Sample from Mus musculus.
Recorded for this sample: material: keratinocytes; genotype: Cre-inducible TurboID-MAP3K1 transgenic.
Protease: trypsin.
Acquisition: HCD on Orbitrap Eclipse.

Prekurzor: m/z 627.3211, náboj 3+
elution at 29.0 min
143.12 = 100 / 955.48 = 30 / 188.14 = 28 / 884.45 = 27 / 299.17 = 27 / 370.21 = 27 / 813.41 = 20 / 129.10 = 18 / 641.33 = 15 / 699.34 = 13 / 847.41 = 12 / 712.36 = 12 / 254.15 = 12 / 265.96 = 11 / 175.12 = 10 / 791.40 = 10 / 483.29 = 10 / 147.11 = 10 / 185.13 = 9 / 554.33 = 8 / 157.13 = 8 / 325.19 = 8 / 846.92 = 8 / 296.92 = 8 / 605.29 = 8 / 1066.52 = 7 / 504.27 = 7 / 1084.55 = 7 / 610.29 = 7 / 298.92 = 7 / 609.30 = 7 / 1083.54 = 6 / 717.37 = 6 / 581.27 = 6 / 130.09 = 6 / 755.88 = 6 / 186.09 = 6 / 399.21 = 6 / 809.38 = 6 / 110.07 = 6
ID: (cam)-LQALANEQAATAHEVEK (prob. 0.70) or other (prob. 0.30)
Neutral mass: 1878.941 Da
Assignments: 110.07 -> H immonium, 129.10 -> y1-18, 130.09 -> y1-17, 143.12 -> a1, 147.11 -> y1, 157.13 -> internal AL-28, 185.13 -> internal AL, 186.09 -> internal AN, 299.17 -> b2, 370.21 -> b3, 483.29 -> b4, 504.27 -> y4, 554.33 -> b5, 641.33 -> y5, 699.34 -> y13^2, 712.36 -> y6, 755.88 -> y14^2, 791.40 -> y15^2, 813.41 -> y7, 846.92 -> y16-17^2, 847.41 -> y16-17^2 M+1, 884.45 -> y8, 955.48 -> y9, 1066.52 -> y10-17, 1083.54 -> y10, 1084.55 -> y10 M+1